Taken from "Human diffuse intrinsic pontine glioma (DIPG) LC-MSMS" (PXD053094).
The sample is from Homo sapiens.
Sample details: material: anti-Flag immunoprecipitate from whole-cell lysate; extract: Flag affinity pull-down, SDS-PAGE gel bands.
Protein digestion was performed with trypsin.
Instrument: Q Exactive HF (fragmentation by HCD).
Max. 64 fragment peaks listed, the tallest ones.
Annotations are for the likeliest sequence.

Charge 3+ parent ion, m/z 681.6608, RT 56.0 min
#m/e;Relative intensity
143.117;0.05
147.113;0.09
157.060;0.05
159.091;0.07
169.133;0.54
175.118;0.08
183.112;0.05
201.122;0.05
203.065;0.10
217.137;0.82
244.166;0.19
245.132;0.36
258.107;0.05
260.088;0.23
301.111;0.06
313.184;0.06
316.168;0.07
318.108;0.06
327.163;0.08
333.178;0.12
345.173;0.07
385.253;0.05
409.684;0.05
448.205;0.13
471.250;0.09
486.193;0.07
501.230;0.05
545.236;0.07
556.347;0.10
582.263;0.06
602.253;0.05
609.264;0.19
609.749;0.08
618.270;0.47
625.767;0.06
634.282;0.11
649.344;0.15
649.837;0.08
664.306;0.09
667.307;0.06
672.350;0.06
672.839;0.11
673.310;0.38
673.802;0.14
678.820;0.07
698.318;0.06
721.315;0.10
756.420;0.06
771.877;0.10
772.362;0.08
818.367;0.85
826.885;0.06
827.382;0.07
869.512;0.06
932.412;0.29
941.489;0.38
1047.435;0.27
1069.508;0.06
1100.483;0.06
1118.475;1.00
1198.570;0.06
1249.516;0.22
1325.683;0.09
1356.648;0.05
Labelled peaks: [(147.11, "y1+"), (244.17, "y2+"), (556.35, "y5+"), (941.49, "y8+"), (471.25, "y8++"), (1198.57, "y10+"), (1356.65, "y12+"), (678.82, "y12++"), (771.88, "y13++"), (203.07, "b2+"), (260.09, "b3+"), (501.23, "b5+"), (826.89, "y14-H2O++"), (827.38, "b8-H2O+"), (159.09, "imm W")]
Peptide matches:
  SDGLQWSAEQPC(+71.04)NPSKPK [secure]
Modified residues: propionamide on C12; Elemental formula: C87H135N25O30S; Monoisotopic mass: 2041.9527 Da; Intensity explained: 17%; Bond coverage: 9 of 17; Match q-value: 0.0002; Stretches of unproven order: S1-D2, L4-Q5, S7-A8, E9-Q10, P11-N13, P14-K16